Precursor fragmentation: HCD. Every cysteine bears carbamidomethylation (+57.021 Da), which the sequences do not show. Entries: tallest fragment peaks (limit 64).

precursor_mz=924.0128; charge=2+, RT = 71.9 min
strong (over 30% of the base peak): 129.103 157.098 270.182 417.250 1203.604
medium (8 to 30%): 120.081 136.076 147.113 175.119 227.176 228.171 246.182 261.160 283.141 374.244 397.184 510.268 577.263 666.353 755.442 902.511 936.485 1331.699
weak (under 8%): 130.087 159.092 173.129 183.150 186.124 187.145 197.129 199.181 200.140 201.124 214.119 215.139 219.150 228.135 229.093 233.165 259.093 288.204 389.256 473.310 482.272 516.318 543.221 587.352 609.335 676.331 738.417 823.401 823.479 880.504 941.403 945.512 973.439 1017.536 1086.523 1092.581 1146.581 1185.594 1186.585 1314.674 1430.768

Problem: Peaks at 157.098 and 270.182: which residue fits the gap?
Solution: The separation is 113.084, consistent with leucine or isoleucine (L/I) at residue mass 113.084.

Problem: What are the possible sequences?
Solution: (carb)-ILFVKGEDFPANNIVK, near certain

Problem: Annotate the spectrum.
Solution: y1+ 147.113 | y2+ 246.182 | y4+ 473.310 | y5+ 587.352 | y7+ 755.442 | y8+ 902.511 | y9+ 1017.536 | y10+ 1146.581 | y11+ 1203.604 | y12+ 1331.699 | y12++ 666.353 | y13+ 1430.768 | b1+ 157.098 | b2+ 270.182 | b3+ 417.250 | b4+ 516.318 | b8+ 945.512 | b9+ 1092.581 | y1-NH3+ 130.087 | y2-H2O+ 228.171 | y7-NH3+ 738.417 | y11-H2O+ 1185.594 | y11-NH3+ 1186.585 | y12-NH3+ 1314.674 | a1+ 129.103 | a3+ 389.256 | internal KG 186.124 | internal NI-CO 200.140 | internal NI 228.135 | internal NN 229.093 | internal LF-CO 233.165 | internal LF 261.160 | internal PAN 283.141 | internal PANN 397.184 | internal PANNI 510.268 | internal PANNIV 609.335 | F immonium 120.081

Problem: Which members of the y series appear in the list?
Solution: y1, y2, y4, y5, y7, y8, y9, y10, y11, y12 and y13.

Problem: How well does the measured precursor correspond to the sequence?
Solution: Error in ppm: +6.6 (calculated m/z 924.0067).

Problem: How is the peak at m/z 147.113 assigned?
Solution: It is y1+ at m/z 147.113: the last residue (K), charge 1+.

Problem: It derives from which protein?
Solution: Translocon-associated protein subunit alpha (SSR1, P43307), residues 87 to 102.